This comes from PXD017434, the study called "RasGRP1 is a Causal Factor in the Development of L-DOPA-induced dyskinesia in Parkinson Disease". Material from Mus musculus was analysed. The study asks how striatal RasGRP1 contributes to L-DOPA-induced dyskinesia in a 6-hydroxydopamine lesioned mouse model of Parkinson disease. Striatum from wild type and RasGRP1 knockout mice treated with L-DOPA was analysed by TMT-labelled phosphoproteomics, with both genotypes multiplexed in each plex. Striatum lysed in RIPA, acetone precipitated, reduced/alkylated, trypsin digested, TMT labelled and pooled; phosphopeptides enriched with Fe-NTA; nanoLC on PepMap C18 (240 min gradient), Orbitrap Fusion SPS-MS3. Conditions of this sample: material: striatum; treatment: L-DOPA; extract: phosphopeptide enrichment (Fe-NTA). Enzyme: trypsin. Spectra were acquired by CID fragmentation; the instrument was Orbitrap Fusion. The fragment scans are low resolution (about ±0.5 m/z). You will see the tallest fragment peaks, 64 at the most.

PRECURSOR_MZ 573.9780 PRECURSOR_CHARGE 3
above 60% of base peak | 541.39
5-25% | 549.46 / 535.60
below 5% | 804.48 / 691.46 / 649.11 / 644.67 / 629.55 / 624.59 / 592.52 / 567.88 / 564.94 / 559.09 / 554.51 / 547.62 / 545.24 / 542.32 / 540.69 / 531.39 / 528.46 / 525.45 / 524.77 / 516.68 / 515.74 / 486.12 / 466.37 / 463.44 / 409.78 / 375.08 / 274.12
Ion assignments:
* 409.78 = b5-H3PO4²⁺
* 466.37 = b6-H3PO4²⁺
* 541.39 = precursor-H3PO4³⁺
* 554.51 = y8-H3PO4²⁺
* 564.94 = b7²⁺
* 592.52 = y3
Suggested sequence: (+229.16)-ERPHS(+79.97)LVESK(+229.16) - 99%
Precursor error: -0.0 ppm | Share of listed intensity explained: 70% | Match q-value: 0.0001 | Protein: Protein ENTREP2 (Entrep2, Q6A044) | Residues the ladder does not order: E1-V7, E8-K10